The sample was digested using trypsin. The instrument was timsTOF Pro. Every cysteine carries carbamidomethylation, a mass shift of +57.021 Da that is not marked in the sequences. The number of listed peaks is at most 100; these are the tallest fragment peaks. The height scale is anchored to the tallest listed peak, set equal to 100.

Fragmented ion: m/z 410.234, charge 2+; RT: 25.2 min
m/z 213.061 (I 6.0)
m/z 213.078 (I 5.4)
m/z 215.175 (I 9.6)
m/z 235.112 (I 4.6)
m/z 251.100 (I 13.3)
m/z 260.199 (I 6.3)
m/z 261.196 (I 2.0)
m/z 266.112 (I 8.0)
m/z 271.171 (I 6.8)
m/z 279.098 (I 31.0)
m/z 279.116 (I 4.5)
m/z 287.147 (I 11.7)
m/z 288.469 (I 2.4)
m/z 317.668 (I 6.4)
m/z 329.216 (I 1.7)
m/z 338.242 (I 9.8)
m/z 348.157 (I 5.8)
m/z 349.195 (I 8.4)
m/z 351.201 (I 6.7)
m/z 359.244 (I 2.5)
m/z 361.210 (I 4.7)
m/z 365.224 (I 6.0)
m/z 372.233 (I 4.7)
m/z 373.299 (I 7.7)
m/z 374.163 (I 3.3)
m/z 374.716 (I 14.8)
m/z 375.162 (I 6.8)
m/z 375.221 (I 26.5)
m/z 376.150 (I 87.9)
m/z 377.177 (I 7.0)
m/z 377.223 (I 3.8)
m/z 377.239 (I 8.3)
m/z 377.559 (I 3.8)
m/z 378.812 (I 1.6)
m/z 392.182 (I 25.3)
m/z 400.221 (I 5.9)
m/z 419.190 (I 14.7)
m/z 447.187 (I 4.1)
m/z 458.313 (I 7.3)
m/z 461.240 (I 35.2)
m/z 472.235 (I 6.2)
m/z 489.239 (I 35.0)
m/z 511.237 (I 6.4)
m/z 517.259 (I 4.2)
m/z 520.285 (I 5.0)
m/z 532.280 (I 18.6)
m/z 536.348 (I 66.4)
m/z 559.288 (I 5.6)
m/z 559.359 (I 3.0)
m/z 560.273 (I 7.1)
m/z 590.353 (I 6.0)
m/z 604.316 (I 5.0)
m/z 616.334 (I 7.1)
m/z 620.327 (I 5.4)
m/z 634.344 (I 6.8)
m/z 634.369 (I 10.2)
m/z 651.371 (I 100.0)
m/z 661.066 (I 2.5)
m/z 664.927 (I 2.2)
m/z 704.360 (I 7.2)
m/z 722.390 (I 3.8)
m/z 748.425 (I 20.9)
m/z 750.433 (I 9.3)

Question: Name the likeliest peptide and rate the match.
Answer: APDYLLK (prob. 98%)

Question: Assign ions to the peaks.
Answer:
260.199 y2
536.348 y4
651.371 y5
748.425 y6
374.716 y6^2+
447.187 b4
560.273 b5
634.344 y5-NH3
266.112 b3-H2O
419.190 a4
532.280 a5
376.150 internal PDY
392.182 internal DYL
489.239 internal PDYL

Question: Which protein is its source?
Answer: Dehydratase, IlvD/Edd family (BruAb2_0293, Q579F7), residues 473 to 479.

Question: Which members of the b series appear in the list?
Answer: b4 and b5.

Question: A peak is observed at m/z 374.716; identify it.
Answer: m/z 374.716 corresponds to y6^2+, i.e. the last 6 residues (PDYLLK), charge 2+.

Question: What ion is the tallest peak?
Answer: What appears at m/z 651.371 is y5, namely the last 5 residues (DYLLK), charge 1+.